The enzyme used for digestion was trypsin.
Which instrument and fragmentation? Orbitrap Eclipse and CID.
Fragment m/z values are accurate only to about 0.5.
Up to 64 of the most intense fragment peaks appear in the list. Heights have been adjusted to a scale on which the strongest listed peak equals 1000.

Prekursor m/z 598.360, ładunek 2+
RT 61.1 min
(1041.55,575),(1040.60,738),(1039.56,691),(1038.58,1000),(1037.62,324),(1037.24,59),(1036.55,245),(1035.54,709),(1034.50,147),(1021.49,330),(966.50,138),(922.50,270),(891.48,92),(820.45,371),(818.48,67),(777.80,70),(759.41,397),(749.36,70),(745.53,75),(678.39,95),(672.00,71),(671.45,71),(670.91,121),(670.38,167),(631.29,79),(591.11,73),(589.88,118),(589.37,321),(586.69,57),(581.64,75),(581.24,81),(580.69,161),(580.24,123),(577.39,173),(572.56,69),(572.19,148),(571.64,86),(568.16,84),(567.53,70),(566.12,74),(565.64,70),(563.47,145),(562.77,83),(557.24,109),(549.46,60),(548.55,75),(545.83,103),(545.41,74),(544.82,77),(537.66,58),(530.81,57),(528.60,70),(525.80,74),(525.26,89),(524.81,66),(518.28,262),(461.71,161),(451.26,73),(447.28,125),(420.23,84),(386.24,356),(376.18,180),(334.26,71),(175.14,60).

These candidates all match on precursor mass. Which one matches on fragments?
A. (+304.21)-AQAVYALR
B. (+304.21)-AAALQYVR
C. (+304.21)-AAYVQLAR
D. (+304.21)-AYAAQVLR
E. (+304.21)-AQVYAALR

The answer is B. Matched b and y ions by option: 4 for A, 12 for B, 7 for C, 5 for D and 4 for E.

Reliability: 0.99
Matched peaks: y1 (175.14), y5 (678.39), y6 (749.36), y7 (820.45), b1 (376.18), b2 (447.28), b3 (518.28), b4 (631.29), b5 (759.41), b6 (922.50), b7 (1021.49), y3-NH3 (420.23), p-H2O²⁺ (589.37)